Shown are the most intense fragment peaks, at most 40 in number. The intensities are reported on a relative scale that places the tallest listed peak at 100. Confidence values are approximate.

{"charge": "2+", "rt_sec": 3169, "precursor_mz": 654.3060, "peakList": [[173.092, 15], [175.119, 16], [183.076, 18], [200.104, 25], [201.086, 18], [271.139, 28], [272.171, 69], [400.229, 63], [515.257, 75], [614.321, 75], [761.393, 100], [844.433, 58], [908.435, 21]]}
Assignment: EAAQM(ox)FVDQPR, 99%
Modified residues: oxidation on M5
Molecular formula: C55H86N16O19S
Calculated monoisotopic mass: 1306.5976 Da
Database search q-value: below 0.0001
From protein: UBC core domain-containing protein (CHLRE_08g370850v5, A0A2K3DH96)
Location: 149-159
Precursor neutral mass: 1306.597 Da
Order not shown by the fragments: E1-A2, A3-Q4
Interpreted peaks: 173.092 (a2), 175.119 (y1), 183.076 (b2-H2O), 200.104 (internal AQ), 201.086 (b2), 271.139 (internal AAQ), 272.171 (y2), 400.229 (y3), 515.257 (y4), 614.321 (y5), 761.393 (y6), 844.433 (y7-CH4SO), 908.435 (y7)

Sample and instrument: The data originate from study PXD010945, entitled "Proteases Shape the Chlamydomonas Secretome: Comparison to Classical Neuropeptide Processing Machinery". The analysed material came from Chlamydomonas reinhardtii. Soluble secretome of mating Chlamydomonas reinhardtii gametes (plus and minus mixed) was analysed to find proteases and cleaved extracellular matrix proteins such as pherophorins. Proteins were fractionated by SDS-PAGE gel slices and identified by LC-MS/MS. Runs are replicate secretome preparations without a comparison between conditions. Experimental condition: material: soluble secretome of mating gametes; extract: SDS-PAGE gel slice, tryptic digest. The protein sample was treated with trypsin for digestion. Instrument used: Orbitrap Fusion.